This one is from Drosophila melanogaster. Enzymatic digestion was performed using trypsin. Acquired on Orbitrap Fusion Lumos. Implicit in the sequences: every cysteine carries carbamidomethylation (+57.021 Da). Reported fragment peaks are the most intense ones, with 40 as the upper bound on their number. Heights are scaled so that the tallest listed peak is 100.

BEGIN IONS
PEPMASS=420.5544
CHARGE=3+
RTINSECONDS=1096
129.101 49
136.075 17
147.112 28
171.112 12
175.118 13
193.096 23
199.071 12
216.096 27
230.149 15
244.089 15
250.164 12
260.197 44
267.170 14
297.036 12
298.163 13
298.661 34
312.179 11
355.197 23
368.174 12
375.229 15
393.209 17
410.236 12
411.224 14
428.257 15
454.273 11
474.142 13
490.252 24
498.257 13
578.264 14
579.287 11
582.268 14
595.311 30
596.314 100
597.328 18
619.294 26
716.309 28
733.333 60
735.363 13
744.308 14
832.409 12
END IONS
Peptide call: TKPTVNEDDLK - 0.99
Mods: none
Monoisotopic mass: 1258.6405 Da
Mass error: +0.7 ppm
Intensity explained: 41%
Bond coverage: 8 of 10
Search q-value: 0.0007
Species: Drosophila melanogaster
Observed mass: 1258.641 Da
Residues whose order the peaks leave open: T1-K2, P3-T4
Interpreted peaks: 129.101 y(1)-H2O, 147.112 y(1), 230.149 b(2), 260.197 y(2), 312.179 b(6)-H2O++, 375.229 y(3), 410.236 b(4)-H2O, 411.224 b(4)-NH3, 428.257 b(4), 490.252 y(4), 619.294 y(5), 716.309 y(6)-NH3, 733.333 y(6), 832.409 y(7)